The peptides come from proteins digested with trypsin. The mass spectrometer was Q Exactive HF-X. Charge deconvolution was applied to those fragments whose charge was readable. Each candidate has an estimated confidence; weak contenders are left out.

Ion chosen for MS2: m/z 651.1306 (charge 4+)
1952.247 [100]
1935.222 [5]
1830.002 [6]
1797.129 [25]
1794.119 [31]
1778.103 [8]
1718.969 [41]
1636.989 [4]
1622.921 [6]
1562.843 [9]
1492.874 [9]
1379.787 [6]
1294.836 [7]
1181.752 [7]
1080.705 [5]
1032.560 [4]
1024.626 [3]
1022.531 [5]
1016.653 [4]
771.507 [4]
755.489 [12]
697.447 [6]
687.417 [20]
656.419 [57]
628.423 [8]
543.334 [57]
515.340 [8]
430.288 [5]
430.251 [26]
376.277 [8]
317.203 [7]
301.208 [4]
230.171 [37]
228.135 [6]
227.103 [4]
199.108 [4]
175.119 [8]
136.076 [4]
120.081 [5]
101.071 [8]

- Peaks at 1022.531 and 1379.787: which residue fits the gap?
  The spacing of 357.256 matches lysine (K) with a TMT 6/10/11-plex tag, whose residue mass is 357.258.

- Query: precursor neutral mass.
  M = (m/z − 1.00728) × 4 = 2600.493 Da.

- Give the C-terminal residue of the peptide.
  Arginine, i.e. R.

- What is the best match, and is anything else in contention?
  [TMT6plex]-AELIVQPELK[TMT6plex]YGDGIQLTR
Confidence in the match: almost certain

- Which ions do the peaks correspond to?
  101.071 [imm. Q]; 136.076 [imm. Y]; 175.119 [y1]; 199.108 [int PE-CO]; 227.103 [int PE]; 228.135 [int VQ]; 230.171 [whole tag]; 301.208 [b1]; 430.251 [b2]; 515.340 [a3]; 543.334 [b3]; 628.423 [a4]; 656.419 [b4]; 687.417 [y6]; 697.447 [int PELK[TMT6plex]]; 755.489 [b5]; 1022.531 [y9]; 1379.787 [y10]; 1492.874 [y11]; 1718.969 [y13]; 1830.002 [y14-NH3]

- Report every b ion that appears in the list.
  b1, b2, b3, b4 and b5.